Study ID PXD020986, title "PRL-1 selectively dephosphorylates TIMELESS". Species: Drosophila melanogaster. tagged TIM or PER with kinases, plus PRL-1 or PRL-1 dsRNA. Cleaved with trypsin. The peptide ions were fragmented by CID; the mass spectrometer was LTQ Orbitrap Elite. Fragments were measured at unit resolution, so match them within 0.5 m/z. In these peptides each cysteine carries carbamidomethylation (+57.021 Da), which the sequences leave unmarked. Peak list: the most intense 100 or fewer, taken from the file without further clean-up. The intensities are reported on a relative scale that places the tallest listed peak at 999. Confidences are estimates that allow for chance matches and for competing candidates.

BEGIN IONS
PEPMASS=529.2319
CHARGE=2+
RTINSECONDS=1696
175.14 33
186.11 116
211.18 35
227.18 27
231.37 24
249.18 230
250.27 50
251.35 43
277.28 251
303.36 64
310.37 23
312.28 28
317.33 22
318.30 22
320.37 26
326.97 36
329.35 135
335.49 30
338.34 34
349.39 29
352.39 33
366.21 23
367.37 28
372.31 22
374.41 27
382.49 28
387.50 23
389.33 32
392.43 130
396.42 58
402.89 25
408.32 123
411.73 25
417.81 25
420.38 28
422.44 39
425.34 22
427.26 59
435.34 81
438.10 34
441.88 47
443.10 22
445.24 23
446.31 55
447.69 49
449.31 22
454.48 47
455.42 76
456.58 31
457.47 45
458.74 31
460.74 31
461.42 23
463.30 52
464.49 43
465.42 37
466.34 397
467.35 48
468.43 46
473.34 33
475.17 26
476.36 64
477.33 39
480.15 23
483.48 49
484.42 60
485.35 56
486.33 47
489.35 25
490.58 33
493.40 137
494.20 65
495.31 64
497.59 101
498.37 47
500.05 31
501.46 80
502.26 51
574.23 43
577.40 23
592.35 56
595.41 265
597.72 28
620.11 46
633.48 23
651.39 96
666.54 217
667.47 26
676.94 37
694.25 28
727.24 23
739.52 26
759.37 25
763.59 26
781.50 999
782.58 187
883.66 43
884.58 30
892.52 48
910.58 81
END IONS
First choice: FEDAEYQR (prob. 99%)
Calculated monoisotopic mass: 1056.4512 Da
Error: -1.9 ppm
Cleavages seen: 6 of 7
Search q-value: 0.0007
Protein match: Protein timeless (tim, P49021)
Residues the ladder does not order: Q7-R8
Peak assignments: a2 = 249.18, b2 = 277.28, y2 = 303.36, b3 = 392.43, a4 = 435.34, b4 = 463.30, y3 = 466.34, y3 iso1 = 467.35, y4-H2O = 577.40, b5 = 592.35, y4 = 595.41, y5 = 666.54, y5 iso1 = 667.47, y6 = 781.50, y6 iso1 = 782.58, y7-H2O = 892.52, y7 = 910.58